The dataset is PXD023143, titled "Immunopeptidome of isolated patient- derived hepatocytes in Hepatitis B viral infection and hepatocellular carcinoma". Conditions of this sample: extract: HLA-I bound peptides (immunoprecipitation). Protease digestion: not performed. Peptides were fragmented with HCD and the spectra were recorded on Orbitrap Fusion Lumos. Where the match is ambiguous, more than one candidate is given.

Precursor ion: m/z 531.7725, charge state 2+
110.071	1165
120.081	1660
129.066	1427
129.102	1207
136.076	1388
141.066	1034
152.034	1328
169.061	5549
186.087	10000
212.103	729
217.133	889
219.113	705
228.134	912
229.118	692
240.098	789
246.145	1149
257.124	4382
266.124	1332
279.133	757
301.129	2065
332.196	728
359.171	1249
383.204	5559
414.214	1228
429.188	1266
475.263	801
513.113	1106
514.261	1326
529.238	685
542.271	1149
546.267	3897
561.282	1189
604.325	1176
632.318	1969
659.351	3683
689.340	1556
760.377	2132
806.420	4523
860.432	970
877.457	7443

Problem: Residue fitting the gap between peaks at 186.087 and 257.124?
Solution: Measured gap 71.037 versus residue mass 71.037: a match to alanine (A).

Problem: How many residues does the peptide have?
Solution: The peptide has 9 residues.

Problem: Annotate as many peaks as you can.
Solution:
* 110.07 = imm. H
* 120.08 = imm. F
* 136.08 = imm. Y
* 169.06 = b_2-NH3
* 186.09 = b_2
* 219.11 = int. AF
* 228.13 = y_2-H2O
* 229.12 = y_2-NH3
* 240.10 = b_3-NH3
* 246.15 = y_2
* 257.12 = b_3
* 266.12 = int. HQ
* 301.13 = int. YH
* 332.20 = int. AFL
* 383.20 = y_3
* 414.21 = int. LYH
* 429.19 = int. YHQ
* 529.24 = y_4-NH3
* 542.27 = int. LYHQ
* 546.27 = y_4
* 561.28 = int. FLYH
* 659.35 = y_5
* 806.42 = y_6
* 860.43 = y_7-NH3
* 877.46 = y_7

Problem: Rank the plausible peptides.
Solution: GQAFLYHQV (99%)